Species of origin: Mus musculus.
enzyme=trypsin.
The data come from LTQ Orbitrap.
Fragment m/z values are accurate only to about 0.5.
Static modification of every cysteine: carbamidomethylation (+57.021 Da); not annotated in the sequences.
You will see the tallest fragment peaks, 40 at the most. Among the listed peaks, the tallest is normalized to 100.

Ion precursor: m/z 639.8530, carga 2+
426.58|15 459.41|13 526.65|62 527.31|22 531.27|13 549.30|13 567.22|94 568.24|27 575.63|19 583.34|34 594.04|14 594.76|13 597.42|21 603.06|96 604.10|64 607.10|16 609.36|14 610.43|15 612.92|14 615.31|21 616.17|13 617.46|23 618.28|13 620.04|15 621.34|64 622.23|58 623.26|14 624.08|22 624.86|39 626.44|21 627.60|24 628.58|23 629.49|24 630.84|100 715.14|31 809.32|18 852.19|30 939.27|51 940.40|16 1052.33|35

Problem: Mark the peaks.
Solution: 715.14 -> y5, 852.19 -> y6 +H, 426.58 -> y6(2+), 939.27 -> y7 +S, 1052.33 -> y8 +L, 526.65 -> y8(2+), 583.34 -> y9(2+) +L, 630.84 -> precursor-H2O(2+), 940.40 -> y7 iso1

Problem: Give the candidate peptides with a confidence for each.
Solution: ILLSHFNWDK(+6)
Confidence in the match: 0.99
Competing matches: nothing close